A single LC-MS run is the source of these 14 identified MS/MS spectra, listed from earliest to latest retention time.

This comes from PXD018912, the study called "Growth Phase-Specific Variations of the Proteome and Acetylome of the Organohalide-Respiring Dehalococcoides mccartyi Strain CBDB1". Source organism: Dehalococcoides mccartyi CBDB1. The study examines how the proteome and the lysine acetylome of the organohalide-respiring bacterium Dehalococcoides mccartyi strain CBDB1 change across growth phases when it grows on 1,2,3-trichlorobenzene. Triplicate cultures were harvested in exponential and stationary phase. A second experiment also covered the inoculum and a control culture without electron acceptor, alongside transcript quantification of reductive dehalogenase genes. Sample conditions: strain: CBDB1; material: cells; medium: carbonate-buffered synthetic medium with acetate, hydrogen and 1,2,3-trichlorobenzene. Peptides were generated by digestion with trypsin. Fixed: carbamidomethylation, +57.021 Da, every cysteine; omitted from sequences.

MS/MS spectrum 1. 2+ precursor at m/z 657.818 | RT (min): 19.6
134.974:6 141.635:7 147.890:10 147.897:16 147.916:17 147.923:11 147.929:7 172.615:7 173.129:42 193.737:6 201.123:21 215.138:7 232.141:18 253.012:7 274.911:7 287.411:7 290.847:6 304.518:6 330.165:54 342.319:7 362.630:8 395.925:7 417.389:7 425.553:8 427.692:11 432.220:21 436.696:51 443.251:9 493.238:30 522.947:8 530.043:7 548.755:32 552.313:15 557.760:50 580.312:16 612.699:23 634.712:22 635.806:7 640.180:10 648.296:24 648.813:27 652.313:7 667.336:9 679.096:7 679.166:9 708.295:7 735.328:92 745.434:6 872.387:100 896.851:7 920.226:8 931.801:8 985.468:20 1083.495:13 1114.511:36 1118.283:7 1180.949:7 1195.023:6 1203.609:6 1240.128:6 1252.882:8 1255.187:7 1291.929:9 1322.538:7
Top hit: TVEIHSTDAEGR
Conf.: 99%
Organism: Dehalococcoides mccartyi
Assigned peaks: {"a(2)": 173.129, "b(2)": 201.123, "y(2)": 232.141, "b(3)": 330.165, "y(8)-18^2": 427.692, "y(4)": 432.220, "y(8)^2": 436.696, "b(4)": 443.251, "y(9)^2": 493.238, "y(10)-18^2": 548.755, "a(5)": 552.313, "y(10)^2": 557.760, "b(5)": 580.312, "y(6)": 648.296, "p-18^2": 648.813, "b(6)": 667.336, "y(7)": 735.328, "y(8)": 872.387, "y(9)": 985.468, "b(10)": 1083.495, "y(10)": 1114.511}

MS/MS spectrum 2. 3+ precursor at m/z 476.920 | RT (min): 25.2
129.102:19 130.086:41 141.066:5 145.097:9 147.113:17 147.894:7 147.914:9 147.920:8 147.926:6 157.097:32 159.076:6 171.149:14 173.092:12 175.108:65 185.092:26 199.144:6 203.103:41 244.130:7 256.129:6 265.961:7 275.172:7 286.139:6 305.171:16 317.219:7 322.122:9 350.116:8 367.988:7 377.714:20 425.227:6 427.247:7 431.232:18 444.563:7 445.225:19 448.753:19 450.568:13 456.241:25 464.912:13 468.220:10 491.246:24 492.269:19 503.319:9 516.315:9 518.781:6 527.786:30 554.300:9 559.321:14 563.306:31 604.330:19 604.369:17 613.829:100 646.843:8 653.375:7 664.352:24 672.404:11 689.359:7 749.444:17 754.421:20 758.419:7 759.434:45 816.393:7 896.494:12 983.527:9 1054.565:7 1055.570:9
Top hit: TTTAASHSLNQGLK
Conf.: 99%
Assigned peaks: {"y(1)-18": 129.102, "y(1)-17": 130.086, "int AS-18": 141.066, "int TA-28": 145.097, "y(1)": 147.113, "int AS": 159.076, "int TA": 173.092, "a(2)": 175.108, "b(2)-18": 185.092, "b(2)": 203.103, "int TAA": 244.130, "b(3)-18": 286.139, "y(3)": 317.219, "y(8)^2": 448.753, "y(9)^2": 492.269, "y(10)-18^2": 518.781, "y(10)^2": 527.786, "y(11)-18^2": 554.300, "y(5)": 559.321, "y(11)^2": 563.306, "y(12)^2": 613.829, "y(13)^2": 664.352, "y(6)": 672.404, "y(7)": 759.434, "y(8)": 896.494, "y(9)": 983.527, "y(10)": 1054.565, "y(10) iso1": 1055.570}

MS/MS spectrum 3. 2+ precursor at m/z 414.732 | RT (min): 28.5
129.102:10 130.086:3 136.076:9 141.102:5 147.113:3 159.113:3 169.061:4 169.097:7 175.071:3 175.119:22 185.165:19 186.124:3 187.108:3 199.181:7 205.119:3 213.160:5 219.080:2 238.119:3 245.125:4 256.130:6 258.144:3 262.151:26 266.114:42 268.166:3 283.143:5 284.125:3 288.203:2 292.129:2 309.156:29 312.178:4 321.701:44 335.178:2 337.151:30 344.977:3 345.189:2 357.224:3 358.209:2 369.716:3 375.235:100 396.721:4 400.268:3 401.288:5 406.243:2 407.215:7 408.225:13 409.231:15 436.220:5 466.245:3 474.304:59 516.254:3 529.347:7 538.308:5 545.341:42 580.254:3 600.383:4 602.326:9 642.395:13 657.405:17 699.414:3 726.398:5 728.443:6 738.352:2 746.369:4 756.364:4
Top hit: EGPAVLSR
Conf.: 99%
Organism: Dehalococcoides mccartyi
Assigned peaks: {"int PA-28": 141.102, "b(2)-18": 169.061, "int PA": 169.097, "y(1)": 175.119, "int VL-28": 185.165, "int VL": 213.160, "y(2)-17": 245.125, "a(3)": 256.130, "y(2)": 262.151, "b(3)-18": 266.114, "int PAV": 268.166, "b(3)": 284.125, "y(6)^2": 321.701, "b(4)-18": 337.151, "y(3)-18": 357.224, "y(3)-17": 358.209, "y(3)": 375.235, "b(5)-18": 436.220, "y(4)": 474.304, "y(5)": 545.341, "y(6)": 642.395, "y(7)": 699.414}

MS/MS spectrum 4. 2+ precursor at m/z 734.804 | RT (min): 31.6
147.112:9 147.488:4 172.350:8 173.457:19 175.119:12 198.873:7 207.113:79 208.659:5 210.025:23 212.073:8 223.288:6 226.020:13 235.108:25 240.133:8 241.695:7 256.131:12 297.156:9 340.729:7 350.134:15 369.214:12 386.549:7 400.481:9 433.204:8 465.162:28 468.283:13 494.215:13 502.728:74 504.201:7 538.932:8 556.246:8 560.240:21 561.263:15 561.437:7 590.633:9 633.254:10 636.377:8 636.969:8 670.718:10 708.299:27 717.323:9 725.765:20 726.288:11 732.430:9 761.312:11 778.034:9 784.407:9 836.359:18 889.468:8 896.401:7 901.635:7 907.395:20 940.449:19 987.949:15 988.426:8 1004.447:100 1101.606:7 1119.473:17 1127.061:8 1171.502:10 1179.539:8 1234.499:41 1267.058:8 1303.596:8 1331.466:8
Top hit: SFDDPAQM(+15.99)QEER
Conf.: 99%
Organism: Dehalococcoides mccartyi
Assigned peaks: {"y(1)": 175.119, "a(2)": 207.113, "b(2)": 235.108, "int PAQ": 297.156, "b(3)": 350.134, "y(3)": 433.204, "b(4)": 465.162, "y(8)-17^2": 494.215, "y(8)^2": 502.728, "y(9)^2": 560.240, "y(4)": 561.263, "b(6)": 633.254, "y(5)": 708.299, "p-17^2": 726.288, "b(7)": 761.312, "y(6)": 836.359, "y(7)": 907.395, "y(8)-64": 940.449, "y(8)": 1004.447, "y(9)": 1119.473, "y(10)": 1234.499}

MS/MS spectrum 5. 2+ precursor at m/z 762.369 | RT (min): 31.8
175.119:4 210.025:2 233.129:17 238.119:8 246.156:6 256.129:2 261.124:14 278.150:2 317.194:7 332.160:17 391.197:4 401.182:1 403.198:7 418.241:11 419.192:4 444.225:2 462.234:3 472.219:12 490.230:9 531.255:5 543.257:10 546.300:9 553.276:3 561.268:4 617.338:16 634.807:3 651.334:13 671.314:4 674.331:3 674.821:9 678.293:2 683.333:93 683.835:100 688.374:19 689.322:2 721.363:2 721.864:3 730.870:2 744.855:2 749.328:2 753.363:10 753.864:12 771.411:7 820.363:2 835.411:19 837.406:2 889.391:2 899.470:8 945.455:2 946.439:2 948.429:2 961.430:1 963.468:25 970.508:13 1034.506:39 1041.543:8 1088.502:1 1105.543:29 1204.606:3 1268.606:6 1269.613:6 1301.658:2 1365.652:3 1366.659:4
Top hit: GTPYAAQM(+15.99)AAQTAAR
Conf.: 99%
Organism: Dehalococcoides mccartyi
Assigned peaks: {"y(1)": 175.119, "int PY-28": 233.129, "b(3)-18": 238.119, "y(2)": 246.156, "b(3)": 256.129, "int PY": 261.124, "y(3)": 317.194, "int PYA": 332.160, "a(4)": 391.197, "b(4)-18": 401.182, "int PYAA": 403.198, "y(4)": 418.241, "b(4)": 419.192, "a(5)": 462.234, "b(5)-18": 472.219, "b(5)": 490.230, "int PYAAQ": 531.255, "b(6)-18": 543.257, "y(5)": 546.300, "y(11)^2": 553.276, "b(6)": 561.268, "y(6)": 617.338, "y(12)^2": 634.807, "y(13)-64^2": 651.334, "b(7)-18": 671.314, "y(13)-18^2": 674.331, "y(13)-17^2": 674.821, "int PYAAQM(+15.99)": 678.293, "y(13)^2": 683.333, "y(13)^2 iso1": 683.835, "y(7)": 688.374, "b(7)": 689.322, "p-18^2": 753.363, "p-18^2 iso1": 753.864, "y(8)-64": 771.411, "y(8)": 835.411, "b(9)-18": 889.391, "y(9)-64": 899.470, "y(9)-18": 945.455, "y(9)-17": 946.439, "y(9)": 963.468, "y(10)-64": 970.508, "y(10)": 1034.506, "y(11)-64": 1041.543, "y(11)": 1105.543, "y(12)-64": 1204.606, "y(12)": 1268.606, "y(12) iso1": 1269.613, "y(13)-64": 1301.658, "y(13)": 1365.652, "y(13) iso1": 1366.659}

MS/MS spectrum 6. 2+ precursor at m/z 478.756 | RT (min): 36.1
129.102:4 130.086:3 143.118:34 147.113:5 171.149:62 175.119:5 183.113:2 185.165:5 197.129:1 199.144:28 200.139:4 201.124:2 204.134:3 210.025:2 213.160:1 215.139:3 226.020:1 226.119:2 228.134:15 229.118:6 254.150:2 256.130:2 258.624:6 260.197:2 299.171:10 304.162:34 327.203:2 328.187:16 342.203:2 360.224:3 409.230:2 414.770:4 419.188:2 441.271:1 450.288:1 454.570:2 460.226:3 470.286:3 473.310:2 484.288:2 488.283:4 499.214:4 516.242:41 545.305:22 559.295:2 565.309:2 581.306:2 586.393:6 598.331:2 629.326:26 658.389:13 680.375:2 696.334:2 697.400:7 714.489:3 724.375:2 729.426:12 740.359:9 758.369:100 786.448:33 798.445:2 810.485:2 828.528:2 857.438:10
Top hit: VVELPDER
Conf.: 99%
Organism: Dehalococcoides mccartyi
Assigned peaks: {"a(2)": 171.149, "y(1)": 175.119, "b(2)": 199.144, "int VE-28": 201.124, "int VE": 229.118, "y(4)^2": 258.624, "y(2)": 304.162, "b(3)": 328.187, "int VEL": 342.203, "y(3)": 419.188, "b(4)": 441.271, "y(4)-17": 499.214, "y(4)": 516.242, "y(5)": 629.326, "y(6)-18": 740.359, "y(6)": 758.369, "y(7)": 857.438}

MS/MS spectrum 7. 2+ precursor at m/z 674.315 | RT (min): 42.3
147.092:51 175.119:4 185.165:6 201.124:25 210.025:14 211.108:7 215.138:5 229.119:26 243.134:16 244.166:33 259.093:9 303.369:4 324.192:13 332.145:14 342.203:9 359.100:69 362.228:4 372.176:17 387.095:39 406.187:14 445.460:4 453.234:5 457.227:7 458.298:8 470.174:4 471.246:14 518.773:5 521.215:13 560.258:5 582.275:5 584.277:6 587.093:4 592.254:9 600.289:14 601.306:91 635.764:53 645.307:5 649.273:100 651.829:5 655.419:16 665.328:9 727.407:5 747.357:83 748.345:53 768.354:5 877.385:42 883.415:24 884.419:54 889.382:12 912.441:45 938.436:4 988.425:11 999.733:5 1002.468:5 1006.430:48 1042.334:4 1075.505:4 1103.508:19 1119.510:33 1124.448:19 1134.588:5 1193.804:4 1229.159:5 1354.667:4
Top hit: EVIEEVGADACR
Conf.: 99%
Organism: Dehalococcoides mccartyi
Assigned peaks: {"y(1)": 175.119, "a(2)": 201.124, "b(2)-18": 211.108, "b(2)": 229.119, "b(3)-18": 324.192, "b(3)": 342.203, "int IEE": 372.176, "y(3)": 406.187, "b(4)-18": 453.234, "b(4)": 471.246, "y(4)": 521.215, "y(10)^2": 560.258, "b(5)-18": 582.275, "y(5)": 592.254, "b(5)": 600.289, "y(6)": 649.273, "y(7)": 748.345, "y(8)": 877.385, "y(9)-18": 988.425, "y(9)": 1006.430, "y(10)": 1119.510}

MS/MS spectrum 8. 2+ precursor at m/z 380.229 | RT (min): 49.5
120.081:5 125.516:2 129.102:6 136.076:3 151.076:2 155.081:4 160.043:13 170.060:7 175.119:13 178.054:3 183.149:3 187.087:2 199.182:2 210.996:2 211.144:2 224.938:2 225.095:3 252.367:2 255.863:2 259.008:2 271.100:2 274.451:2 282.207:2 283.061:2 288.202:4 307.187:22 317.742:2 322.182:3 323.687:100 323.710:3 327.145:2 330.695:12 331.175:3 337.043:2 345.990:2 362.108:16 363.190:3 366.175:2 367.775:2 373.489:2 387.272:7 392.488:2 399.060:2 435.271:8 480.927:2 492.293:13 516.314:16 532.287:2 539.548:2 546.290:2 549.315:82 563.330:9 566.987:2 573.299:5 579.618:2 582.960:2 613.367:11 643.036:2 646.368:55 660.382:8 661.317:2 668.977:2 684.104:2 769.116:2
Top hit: IPGGFIR
Conf.: 99%
Organism: Dehalococcoides mccartyi
Assigned peaks: {"Imm-F": 120.081, "int PG": 155.081, "y(1)": 175.119, "a(2)": 183.149, "b(2)": 211.144, "y(2)": 288.202, "y(6)^2": 323.687, "y(3)": 435.271, "y(4)": 492.293, "y(5)-17": 532.287, "y(5)": 549.315, "y(6)": 646.368}

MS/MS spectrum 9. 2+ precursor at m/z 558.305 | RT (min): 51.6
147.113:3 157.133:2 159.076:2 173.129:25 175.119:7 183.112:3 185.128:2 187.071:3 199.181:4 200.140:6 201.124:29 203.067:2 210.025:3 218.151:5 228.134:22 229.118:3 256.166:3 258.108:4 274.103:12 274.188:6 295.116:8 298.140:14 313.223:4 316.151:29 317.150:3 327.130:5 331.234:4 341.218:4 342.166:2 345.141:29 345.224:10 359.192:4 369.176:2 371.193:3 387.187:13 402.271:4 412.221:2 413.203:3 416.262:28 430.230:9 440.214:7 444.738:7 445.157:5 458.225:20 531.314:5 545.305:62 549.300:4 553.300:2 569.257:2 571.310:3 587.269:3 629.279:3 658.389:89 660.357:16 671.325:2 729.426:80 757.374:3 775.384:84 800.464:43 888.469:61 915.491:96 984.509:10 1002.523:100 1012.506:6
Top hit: ISDAALEAAVR
Conf.: 99%
Organism: Dehalococcoides mccartyi
Assigned peaks: {"int AL-28": 157.133, "int DA-28": 159.076, "a(2)": 173.129, "y(1)": 175.119, "b(2)-18": 183.112, "int AL": 185.128, "int DA": 187.071, "b(2)": 201.124, "int SD": 203.067, "int AAL": 256.166, "int DAA": 258.108, "int SDA": 274.103, "y(2)": 274.188, "b(3)-18": 298.140, "b(3)": 316.151, "int SDAA": 345.141, "y(3)": 345.224, "a(4)": 359.192, "b(4)-18": 369.176, "int DAAL": 371.193, "b(4)": 387.187, "y(4)": 416.262, "a(5)": 430.230, "b(5)-18": 440.214, "b(5)": 458.225, "y(5)": 545.305, "p-18^2": 549.300, "b(6)-18": 553.300, "b(6)": 571.310, "y(6)": 658.389, "y(7)": 729.426, "y(8)": 800.464, "y(9)": 915.491, "y(10)-18": 984.509, "y(10)": 1002.523}
Looks chimeric with: GGIIDEEALAK [z=2] - y(1) 147.113, y(2) 218.151, b(3) 228.134, y(3) 331.234, b(4) 341.218, y(4) 402.271, y(5) 531.314, y(6) 660.357, y(7) 775.384, y(8) 888.469

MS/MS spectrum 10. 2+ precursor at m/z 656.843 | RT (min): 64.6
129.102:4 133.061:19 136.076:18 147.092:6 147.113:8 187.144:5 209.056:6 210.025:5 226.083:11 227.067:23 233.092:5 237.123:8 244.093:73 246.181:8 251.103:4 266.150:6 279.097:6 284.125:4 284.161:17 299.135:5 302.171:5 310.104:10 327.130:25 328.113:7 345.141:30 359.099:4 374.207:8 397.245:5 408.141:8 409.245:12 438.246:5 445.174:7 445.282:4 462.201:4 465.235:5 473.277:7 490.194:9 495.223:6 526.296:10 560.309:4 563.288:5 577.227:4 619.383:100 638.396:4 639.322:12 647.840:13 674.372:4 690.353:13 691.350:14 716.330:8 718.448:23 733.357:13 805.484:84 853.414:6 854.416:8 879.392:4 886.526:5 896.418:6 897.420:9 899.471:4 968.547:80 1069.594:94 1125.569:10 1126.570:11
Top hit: DQTYSVPLYVK
Conf.: 99%
Organism: Dehalococcoides mccartyi
Assigned peaks: {"y(1)-18": 129.102, "Imm-Y": 136.076, "y(1)": 147.113, "b(2)-18": 226.083, "b(2)-17": 227.067, "int YS-18": 233.092, "b(2)": 244.093, "y(2)": 246.181, "int YS": 251.103, "int SVP-18": 266.150, "int SVP": 284.161, "b(3)-18": 327.130, "b(3)-17": 328.113, "b(3)": 345.141, "int PLY": 374.207, "int SVPL": 397.245, "y(3)": 409.245, "int VPLY": 473.277, "b(4)-18": 490.194, "y(9)-18^2": 526.296, "b(5)-18": 577.227, "y(5)": 619.383, "p-18^2": 647.840, "y(6)": 718.448, "y(7)": 805.484, "y(8)": 968.547, "y(9)": 1069.594}

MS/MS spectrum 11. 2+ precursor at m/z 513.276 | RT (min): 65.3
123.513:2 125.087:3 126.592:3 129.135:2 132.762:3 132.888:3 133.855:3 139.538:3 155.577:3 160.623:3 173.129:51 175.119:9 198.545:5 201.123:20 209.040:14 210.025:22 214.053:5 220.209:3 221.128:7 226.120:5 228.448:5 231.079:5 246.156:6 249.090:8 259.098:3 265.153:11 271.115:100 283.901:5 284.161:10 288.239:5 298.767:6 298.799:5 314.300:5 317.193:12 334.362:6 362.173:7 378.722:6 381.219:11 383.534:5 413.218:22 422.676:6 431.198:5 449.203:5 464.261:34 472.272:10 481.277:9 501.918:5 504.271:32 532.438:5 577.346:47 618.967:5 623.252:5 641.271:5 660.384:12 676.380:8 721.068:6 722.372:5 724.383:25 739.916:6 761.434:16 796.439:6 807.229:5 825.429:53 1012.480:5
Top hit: SLTM(+15.99)LFAAR
Conf.: 99%
Organism: Dehalococcoides mccartyi
Assigned peaks: {"a(2)": 173.129, "y(1)": 175.119, "b(2)": 201.123, "int TM(+15.99)-18": 231.079, "y(2)": 246.156, "int TM(+15.99)": 249.090, "b(3)-18": 284.161, "y(3)": 317.193, "int LTM(+15.99)": 362.173, "y(7)-64^2": 381.219, "y(7)^2": 413.218, "b(4)-18": 431.198, "b(4)": 449.203, "y(4)": 464.261, "p-64^2": 481.277, "p-18^2": 504.271, "y(5)": 577.346, "y(6)-64": 660.384, "y(6)": 724.383, "y(7)-64": 761.434, "y(7)": 825.429}

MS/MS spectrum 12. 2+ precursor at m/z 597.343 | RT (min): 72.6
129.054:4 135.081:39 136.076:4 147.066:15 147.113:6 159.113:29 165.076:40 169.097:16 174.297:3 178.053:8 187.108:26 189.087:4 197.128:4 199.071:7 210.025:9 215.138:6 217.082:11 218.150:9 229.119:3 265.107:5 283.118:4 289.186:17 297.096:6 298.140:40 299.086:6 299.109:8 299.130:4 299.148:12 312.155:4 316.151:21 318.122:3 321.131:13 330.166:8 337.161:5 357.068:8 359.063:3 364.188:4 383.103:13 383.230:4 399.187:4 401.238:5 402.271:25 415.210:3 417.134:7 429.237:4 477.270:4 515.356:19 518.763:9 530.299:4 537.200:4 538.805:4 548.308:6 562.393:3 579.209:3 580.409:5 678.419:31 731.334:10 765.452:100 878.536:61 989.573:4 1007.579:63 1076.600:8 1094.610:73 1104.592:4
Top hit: VSELSYILAAK
Conf.: 99%
Organism: Dehalococcoides mccartyi
Assigned peaks: {"Imm-Y": 136.076, "y(1)": 147.113, "a(2)": 159.113, "b(2)-18": 169.097, "b(2)": 187.108, "int SE-28": 189.087, "int SE-18": 199.071, "int SE": 217.082, "y(2)": 218.150, "y(3)": 289.186, "b(3)-18": 298.140, "int SEL-18": 312.155, "b(3)": 316.151, "int SEL": 330.166, "int LSY": 364.188, "y(7)^2": 383.230, "a(4)": 401.238, "y(4)": 402.271, "b(4)": 429.237, "int LSYI": 477.270, "y(5)": 515.356, "y(10)-18^2": 538.805, "y(6)": 678.419, "y(7)": 765.452, "y(8)": 878.536, "y(9)-18": 989.573, "y(9)": 1007.579, "y(10)-18": 1076.600, "y(10)": 1094.610}

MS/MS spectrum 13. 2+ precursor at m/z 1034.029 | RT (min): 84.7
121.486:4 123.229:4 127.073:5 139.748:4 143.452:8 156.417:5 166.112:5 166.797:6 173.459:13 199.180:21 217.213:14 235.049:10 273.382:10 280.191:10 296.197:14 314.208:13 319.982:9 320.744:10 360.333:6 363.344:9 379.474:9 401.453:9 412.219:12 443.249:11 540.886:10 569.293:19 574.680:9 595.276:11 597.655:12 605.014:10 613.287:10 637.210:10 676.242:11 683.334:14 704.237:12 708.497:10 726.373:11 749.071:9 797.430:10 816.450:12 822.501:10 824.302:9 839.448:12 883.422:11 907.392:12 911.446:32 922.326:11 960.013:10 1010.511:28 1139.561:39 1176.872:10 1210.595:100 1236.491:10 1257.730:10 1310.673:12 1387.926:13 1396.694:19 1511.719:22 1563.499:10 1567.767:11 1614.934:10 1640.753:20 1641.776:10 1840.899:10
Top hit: IISLEDSVAEVDLNGTTYK
Conf.: 99%
Organism: Dehalococcoides mccartyi
Assigned peaks: {"a(2)": 199.180, "b(3)-18": 296.197, "b(3)": 314.208, "int ISLE": 443.249, "y(5)": 569.293, "y(6)": 683.334, "b(8)-18": 839.448, "y(8)": 911.446, "y(9)": 1010.511, "y(10)": 1139.561, "y(11)": 1210.595, "y(13)": 1396.694, "y(14)": 1511.719, "y(15)": 1640.753, "y(17)": 1840.899}

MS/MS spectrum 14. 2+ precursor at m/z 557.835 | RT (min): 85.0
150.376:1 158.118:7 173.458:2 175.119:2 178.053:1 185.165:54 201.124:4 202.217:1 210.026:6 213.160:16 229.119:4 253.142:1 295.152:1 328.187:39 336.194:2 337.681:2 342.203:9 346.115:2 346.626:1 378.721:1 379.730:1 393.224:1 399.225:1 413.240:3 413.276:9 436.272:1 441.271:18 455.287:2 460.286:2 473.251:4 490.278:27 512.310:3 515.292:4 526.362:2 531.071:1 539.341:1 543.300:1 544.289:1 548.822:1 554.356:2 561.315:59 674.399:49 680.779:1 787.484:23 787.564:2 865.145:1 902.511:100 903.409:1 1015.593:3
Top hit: VIDLIAPFAR
Conf.: 99%
Organism: Dehalococcoides mccartyi
Assigned peaks: {"y(1)": 175.119, "a(2)": 185.165, "int ID-28": 201.124, "b(2)": 213.160, "int ID": 229.119, "b(3)": 328.187, "int IDL": 342.203, "y(3)": 393.224, "int DLIA": 413.240, "a(4)": 413.276, "b(4)": 441.271, "int IDLI": 455.287, "y(4)-17": 473.251, "y(4)": 490.278, "a(5)": 526.362, "y(5)-17": 544.289, "b(5)": 554.356, "y(5)": 561.315, "y(6)": 674.399, "y(7)": 787.484, "y(8)": 902.511, "y(9)": 1015.593}